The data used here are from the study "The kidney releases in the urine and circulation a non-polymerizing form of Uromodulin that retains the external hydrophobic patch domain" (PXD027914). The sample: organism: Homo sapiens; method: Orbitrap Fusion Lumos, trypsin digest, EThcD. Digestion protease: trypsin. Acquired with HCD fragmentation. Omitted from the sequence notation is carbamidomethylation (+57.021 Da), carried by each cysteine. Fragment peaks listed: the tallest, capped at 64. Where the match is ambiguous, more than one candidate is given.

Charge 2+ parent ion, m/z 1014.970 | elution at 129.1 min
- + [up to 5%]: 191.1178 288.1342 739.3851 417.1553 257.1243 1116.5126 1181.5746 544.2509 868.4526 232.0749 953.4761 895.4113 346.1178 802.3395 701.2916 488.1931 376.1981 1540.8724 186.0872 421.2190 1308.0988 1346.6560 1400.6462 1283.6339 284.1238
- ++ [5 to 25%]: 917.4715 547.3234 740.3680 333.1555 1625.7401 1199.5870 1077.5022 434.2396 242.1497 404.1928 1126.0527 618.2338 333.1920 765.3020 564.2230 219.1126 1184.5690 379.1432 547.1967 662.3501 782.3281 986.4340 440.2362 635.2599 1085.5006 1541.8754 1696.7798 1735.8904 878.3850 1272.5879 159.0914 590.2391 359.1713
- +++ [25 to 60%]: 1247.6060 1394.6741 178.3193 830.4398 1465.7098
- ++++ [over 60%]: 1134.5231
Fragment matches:
- 159.09: imm W
- 186.09: internal-AN
- 191.12: a2
- 219.11: b2
- 232.07: internal-AC
- 257.12: internal-ANA
- 284.12: internal-PAD
- 288.13: internal-TW
- 333.16: b3
- 333.19: y2
- 346.12: internal-NAC
- 376.20: a4
- 379.14: internal-CAF
- 404.19: b4
- 417.16: internal-ANAC
- 434.24: y3
- 547.20: b5-NH3
- 547.32: y4
- 564.22: b5
- 618.23: b6-NH3
- 635.26: b6
- 662.35: y5
- 765.30: b7-NH3
- 782.33: b7
- 830.44: y7
- 878.39: b8-NH3
- 895.41: b8
- 917.47: y8
- 1077.50: y9
- 1116.51: y10-H2O
- 1134.52: y10
- 1247.61: y11
- 1394.67: y12
- 1465.71: y13
- 1625.74: y14
- 1696.78: y15
Proposed peptide: FANACAFLGCSPADLTWK (almost certain, 99%)
Intensity explained: 71% | Bonds covered: 14 of 17 | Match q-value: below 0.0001 | Measured neutral mass: 2027.925 Da | Residues the ladder does not order: F1-A2, P12-A13, W17-K18